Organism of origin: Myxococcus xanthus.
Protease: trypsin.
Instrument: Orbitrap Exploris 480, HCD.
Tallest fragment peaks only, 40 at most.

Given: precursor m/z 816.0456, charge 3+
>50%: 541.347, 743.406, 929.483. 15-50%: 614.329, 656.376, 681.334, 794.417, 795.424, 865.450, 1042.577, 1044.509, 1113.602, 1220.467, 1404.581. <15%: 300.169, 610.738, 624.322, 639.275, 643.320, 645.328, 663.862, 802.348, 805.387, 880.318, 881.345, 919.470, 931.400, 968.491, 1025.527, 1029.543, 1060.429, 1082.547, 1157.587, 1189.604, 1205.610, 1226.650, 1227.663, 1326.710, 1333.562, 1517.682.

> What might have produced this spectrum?
GHSLEDYEEC[+57.0215]LALWSDPAVVR
ID confidence: very high

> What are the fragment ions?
{"541.35": "y5", "610.74": "b10++", "639.28": "b6", "656.38": "y6", "743.41": "y7", "802.35": "b7", "929.48": "y8", "931.40": "b8", "1025.53": "y9-NH3", "1042.58": "y9", "1060.43": "b9", "1113.60": "y10", "1220.47": "b10", "1333.56": "b11", "1404.58": "b12", "1517.68": "b13"}

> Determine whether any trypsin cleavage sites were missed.
None present.

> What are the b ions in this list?
b6, b7, b8, b9, b10, b11, b12 and b13.